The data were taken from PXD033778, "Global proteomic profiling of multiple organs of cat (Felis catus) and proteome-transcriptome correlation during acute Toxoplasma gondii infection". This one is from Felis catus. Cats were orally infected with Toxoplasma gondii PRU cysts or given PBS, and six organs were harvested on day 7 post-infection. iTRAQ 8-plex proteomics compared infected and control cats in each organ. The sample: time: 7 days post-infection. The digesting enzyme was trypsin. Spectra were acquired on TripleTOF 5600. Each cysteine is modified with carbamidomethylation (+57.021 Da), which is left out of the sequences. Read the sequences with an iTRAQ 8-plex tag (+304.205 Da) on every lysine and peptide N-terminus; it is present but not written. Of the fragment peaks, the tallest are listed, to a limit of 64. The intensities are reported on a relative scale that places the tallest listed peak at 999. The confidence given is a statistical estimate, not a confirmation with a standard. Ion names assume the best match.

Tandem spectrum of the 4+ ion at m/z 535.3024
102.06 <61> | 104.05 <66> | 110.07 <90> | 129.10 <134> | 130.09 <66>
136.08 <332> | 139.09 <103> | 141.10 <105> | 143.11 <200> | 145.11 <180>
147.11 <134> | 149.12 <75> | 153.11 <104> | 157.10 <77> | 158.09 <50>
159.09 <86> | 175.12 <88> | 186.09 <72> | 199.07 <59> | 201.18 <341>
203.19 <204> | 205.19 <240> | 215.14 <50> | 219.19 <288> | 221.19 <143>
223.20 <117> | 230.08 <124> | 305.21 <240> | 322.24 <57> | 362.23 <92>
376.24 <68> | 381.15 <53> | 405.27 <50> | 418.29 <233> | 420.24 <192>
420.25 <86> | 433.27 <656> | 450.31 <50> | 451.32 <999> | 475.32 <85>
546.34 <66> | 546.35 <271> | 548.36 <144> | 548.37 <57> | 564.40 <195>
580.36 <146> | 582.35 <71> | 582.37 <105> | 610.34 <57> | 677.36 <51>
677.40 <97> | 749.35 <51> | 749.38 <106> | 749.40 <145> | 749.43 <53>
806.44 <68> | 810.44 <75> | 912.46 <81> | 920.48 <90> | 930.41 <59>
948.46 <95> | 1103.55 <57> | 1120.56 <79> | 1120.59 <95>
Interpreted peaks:
  451.32 y1
  564.40 y2
  433.27 b1
  546.35 b2
  677.40 b3
  806.44 b4
  920.48 b5
  1120.56 b7
  405.27 a1
  104.05 imm. M
  305.21 cleaved tag
Interpretation: QIMENAEINNIIK - 90%
Elemental formula: C79[13C]14H160N24[15N]2O28S; Calculated monoisotopic mass: 2137.2026 Da; Precursor mass error: -10.3 ppm; Cleavages seen: 8 of 12; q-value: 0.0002; Observed mass: 2137.180 Da; Order not shown by the fragments: A6-E7, I8-I11